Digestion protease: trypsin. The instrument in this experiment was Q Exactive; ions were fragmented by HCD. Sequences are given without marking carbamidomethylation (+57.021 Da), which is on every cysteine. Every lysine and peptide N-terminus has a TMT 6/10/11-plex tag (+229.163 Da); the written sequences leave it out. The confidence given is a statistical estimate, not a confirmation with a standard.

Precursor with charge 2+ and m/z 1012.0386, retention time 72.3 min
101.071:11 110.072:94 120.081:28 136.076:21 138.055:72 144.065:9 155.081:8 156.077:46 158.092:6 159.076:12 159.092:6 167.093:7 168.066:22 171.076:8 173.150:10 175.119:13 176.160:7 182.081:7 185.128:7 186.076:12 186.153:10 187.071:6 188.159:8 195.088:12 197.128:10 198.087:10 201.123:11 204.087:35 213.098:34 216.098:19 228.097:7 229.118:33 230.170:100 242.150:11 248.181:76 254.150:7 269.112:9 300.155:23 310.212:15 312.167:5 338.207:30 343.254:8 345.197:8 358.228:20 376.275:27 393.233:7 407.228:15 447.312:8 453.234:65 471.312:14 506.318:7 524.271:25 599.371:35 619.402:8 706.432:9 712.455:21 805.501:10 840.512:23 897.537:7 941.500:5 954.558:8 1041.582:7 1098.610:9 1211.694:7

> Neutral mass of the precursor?
2022.063 Da, found by subtracting 1.00728 from the m/z and multiplying the difference by 2.

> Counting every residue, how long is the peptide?
Its length is 18 residues.

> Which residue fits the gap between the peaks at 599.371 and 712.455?
Subtraction gives 113.084, which matches the residue mass of leucine or isoleucine (L/I) (113.084).

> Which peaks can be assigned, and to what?
y1+ +Y at 182.081 | y2+ +S at 269.112 | y4+ +AL at 453.234 | b1+ +Q at 358.228 | b2+ +L at 471.312 | b3+ +Q at 599.371 | b4+ +L at 712.455 | b5+ +Q at 840.512 | b6+ +G at 897.537 | b7+ +G at 954.558 | b8+ +S at 1041.582 | b9+ +G at 1098.610 | b10+ +L at 1211.694 | internal GSA-H2O at 198.087 | internal GSA at 216.098 | immonium Q at 101.071 | immonium Y at 136.076 | cleaved tag at 230.170

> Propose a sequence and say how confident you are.
* QLQLQGGSGLNTGSALSY 99%

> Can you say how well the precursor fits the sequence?
m/z calculated: 1012.0365. Resulting error: +2.1 ppm.

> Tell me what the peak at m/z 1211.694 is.
m/z 1211.694 is identified as b10+, representing the first 10 residues (QLQLQGGSGL), charge 1+.

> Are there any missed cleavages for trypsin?
No, none.